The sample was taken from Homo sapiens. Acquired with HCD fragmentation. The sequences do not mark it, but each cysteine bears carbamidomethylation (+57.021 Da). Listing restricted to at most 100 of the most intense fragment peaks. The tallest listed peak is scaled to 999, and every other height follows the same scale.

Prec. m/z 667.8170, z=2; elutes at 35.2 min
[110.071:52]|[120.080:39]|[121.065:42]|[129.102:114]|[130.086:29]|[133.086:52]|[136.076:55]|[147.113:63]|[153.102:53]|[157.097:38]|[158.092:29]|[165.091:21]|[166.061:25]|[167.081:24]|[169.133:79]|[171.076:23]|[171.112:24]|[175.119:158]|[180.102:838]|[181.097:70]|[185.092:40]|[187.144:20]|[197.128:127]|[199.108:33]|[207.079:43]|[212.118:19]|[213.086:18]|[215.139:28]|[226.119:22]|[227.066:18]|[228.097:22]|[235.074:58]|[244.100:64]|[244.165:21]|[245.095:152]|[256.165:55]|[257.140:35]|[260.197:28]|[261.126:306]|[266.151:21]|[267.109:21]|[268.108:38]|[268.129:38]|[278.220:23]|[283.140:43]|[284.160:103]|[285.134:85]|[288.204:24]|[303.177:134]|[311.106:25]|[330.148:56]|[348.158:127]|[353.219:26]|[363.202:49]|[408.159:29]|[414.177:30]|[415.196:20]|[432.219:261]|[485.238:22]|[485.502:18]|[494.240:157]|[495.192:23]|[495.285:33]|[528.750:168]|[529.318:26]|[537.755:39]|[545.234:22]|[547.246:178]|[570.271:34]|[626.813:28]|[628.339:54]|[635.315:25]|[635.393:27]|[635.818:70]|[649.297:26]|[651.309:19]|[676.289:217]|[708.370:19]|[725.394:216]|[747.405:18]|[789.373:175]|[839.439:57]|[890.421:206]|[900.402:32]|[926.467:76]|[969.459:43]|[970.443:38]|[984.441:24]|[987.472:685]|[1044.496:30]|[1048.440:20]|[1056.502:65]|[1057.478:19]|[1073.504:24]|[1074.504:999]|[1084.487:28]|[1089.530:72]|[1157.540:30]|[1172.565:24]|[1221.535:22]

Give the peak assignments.
157.10 is SP-CO internal; 158.09 is y1-NH3; 167.08 is SP-H2O internal; 171.11 is PT-CO internal; 175.12 is y1; 181.10 is PT-H2O internal; 185.09 is SP internal; 187.14 is TL-CO internal; 197.13 is b2-CH4SO; 199.11 is PT internal; 207.08 is M[Oxidation]S-CO internal; 215.14 is TL internal; 235.07 is M[Oxidation]S internal; 261.13 is b2; 284.16 is b3-CH4SO; 330.15 is b3-H2O; 348.16 is b3; 415.20 is y3-NH3; 432.22 is y3; 485.24 is y8-H2O++; 494.24 is y8++; 528.75 is y9-H2O++; 537.76 is y9++; 547.25 is y4; 635.82 is prec-CH4SO++; 676.29 is y5; 789.37 is y6; 890.42 is y7; 969.46 is y8-H2O; 970.44 is y8-NH3; 987.47 is y8; 1056.50 is y9-H2O; 1057.48 is y9-NH3; 1074.50 is y9; 1157.54 is y10-CH4SO; 1221.54 is y10

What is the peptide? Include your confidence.
  LM[Oxidation]SPTLEDQER | 99%

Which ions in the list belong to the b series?
b2 and b3.

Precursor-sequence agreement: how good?
Expected m/z 667.8165; deviation +0.8 ppm.